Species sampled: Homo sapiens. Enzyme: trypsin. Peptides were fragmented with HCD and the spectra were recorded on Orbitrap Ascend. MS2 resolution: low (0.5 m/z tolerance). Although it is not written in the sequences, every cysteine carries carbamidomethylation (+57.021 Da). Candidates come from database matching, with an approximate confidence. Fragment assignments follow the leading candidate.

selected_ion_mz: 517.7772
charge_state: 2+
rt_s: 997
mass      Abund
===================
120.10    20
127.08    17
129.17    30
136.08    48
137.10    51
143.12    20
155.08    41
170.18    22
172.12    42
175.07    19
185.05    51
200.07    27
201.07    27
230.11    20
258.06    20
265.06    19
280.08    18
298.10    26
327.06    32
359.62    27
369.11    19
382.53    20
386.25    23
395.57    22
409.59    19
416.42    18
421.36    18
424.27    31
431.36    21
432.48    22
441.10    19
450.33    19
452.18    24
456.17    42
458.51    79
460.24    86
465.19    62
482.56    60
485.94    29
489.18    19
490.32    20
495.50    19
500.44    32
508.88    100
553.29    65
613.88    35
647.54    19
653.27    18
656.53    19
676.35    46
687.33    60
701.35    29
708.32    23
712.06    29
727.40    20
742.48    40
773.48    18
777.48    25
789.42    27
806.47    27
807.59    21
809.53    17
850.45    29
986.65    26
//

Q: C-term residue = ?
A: Arginine (R).

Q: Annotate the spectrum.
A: 175.07 -> a2, 185.05 -> y1, 298.10 -> b3-H2O, 327.06 -> y3, 456.17 -> y4, 460.24 -> y8++, 465.19 -> b4-NH3, 508.88 -> parent-H2O++, 553.29 -> y5, 701.35 -> y6-H2O, 708.32 -> b6, 850.45 -> b8

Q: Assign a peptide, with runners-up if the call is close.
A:
#1 DSLR(+10.01)PEAAR(+10.01) | 0.99

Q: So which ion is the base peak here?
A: For m/z 508.88, the assignment is parent-H2O++: the whole peptide after loss of water.

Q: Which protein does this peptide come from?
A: Thimet oligopeptidase (THOP1, P52888), residues 132 to 140.

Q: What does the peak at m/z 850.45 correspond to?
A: m/z: 850.45 | Ion: b8 | Description: the first 8 residues (DSLRPEAA), charge 1+